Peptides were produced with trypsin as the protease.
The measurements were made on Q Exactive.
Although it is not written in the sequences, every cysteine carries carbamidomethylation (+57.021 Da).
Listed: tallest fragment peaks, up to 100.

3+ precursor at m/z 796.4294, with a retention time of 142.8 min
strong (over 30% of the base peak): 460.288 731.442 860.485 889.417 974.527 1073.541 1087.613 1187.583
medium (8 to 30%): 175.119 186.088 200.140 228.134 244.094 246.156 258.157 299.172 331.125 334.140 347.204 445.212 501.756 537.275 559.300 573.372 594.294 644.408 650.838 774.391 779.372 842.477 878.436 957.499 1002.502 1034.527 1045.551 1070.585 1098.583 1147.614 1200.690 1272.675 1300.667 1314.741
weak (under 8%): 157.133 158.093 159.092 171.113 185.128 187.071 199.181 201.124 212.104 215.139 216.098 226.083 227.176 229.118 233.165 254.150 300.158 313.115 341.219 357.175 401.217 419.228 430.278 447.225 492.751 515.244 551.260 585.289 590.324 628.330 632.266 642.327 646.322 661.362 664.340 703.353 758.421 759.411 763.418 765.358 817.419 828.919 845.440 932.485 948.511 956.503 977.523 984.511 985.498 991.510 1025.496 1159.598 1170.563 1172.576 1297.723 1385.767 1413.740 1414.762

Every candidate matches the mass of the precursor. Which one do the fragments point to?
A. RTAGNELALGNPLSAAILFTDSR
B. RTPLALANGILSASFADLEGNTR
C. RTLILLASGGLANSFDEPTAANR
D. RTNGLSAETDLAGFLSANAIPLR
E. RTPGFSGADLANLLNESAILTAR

Chosen: E (RTPGFSGADLANLLNESAILTAR). Matched ions (b and y): 2 for A, 3 for B, 2 for C, 3 for D and 29 for E.

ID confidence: near certain
Labelled peaks:
157.133 internal LA-CO
158.093 y_1-NH3
175.119 y_1
185.128 internal LA
186.088 internal AN
187.071 internal AD
199.181 internal LL-CO
200.140 internal NL-CO
201.124 internal DL-CO
215.139 internal LT
216.098 internal SGA
226.083 internal NE-H2O
227.176 internal LL
228.134 internal NL
229.118 internal DL
244.094 internal NE
246.156 y_2
258.157 b_2
299.172 internal LAN
300.158 internal ADL
313.115 internal NES-H2O
331.125 internal NES
341.219 internal NLL
347.204 y_3
357.175 internal LNE
445.212 b_9^2
460.288 y_4
492.751 b_10-H2O^2
501.756 b_10^2
537.275 b_11^2
559.300 b_5
573.372 y_5
585.289 b_12-H2O^2
594.294 b_12^2
642.327 b_13-NH3^2
644.408 y_6
650.838 b_13^2
703.353 b_7
731.442 y_7
774.391 b_8
828.919 b_16^2
842.477 y_8-H2O
860.485 y_8
889.417 b_9
957.499 y_9-NH3
974.527 y_9
1002.502 b_10
1045.551 a_11
1070.585 y_10-NH3
1073.541 b_11
1087.613 y_10
1170.563 b_12-NH3
1187.583 b_12
1200.690 y_11
1272.675 a_13
1297.723 y_12-NH3
1300.667 b_13
1314.741 y_12
1385.767 y_13
1413.740 b_14